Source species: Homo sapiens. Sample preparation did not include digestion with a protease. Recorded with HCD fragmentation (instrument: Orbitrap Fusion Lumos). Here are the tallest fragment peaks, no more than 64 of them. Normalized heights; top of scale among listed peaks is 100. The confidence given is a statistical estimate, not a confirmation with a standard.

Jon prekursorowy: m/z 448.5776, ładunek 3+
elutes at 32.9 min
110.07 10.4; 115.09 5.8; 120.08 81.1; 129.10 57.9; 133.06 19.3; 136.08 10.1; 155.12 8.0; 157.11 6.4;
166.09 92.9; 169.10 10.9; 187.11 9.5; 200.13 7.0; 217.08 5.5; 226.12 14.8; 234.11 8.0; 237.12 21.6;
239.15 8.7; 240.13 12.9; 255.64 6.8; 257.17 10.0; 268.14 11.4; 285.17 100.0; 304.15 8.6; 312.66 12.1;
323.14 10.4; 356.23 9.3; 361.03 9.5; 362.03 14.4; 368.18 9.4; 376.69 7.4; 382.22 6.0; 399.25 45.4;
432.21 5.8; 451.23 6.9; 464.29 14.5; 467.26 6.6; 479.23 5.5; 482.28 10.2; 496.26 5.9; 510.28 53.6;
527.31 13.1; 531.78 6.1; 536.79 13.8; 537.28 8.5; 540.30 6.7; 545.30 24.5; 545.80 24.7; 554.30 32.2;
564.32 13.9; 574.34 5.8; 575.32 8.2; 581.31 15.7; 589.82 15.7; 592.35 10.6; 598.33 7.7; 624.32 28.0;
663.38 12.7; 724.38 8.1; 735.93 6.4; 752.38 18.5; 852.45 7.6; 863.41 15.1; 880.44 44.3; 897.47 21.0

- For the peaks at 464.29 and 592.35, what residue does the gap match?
  Observed difference: 128.06. Matching residue: glutamine (Q). Residue mass: 128.06.

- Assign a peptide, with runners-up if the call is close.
    RQPQNQQKVAF (99%)

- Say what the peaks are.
  - y1, 166.09
- y2, 237.12
- y4, 464.29
- y5, 592.35
- b2, 285.17
- b3, 382.22
- b4, 510.28
- b4^2+, 255.64
- b5, 624.32
- b5^2+, 312.66
- b6, 752.38
- b6^2+, 376.69
- b7, 880.44
- b9^2+, 554.30
- b10^2+, 589.82
- y5-NH3, 575.32
- b2-NH3, 268.14
- b5-NH3^2+, 304.15
- b6-NH3^2+, 368.18
- b7-NH3, 863.41
- b7-NH3^2+, 432.21
- b8-NH3^2+, 496.26
- b9-H2O^2+, 545.30
- b9-NH3^2+, 545.80
- b10-NH3^2+, 581.31
- a2, 257.17
- a4, 482.28
- a6, 724.38
- a7, 852.45
- internal-QP, 226.12
- internal-QKV, 356.23
- immonium F, 120.08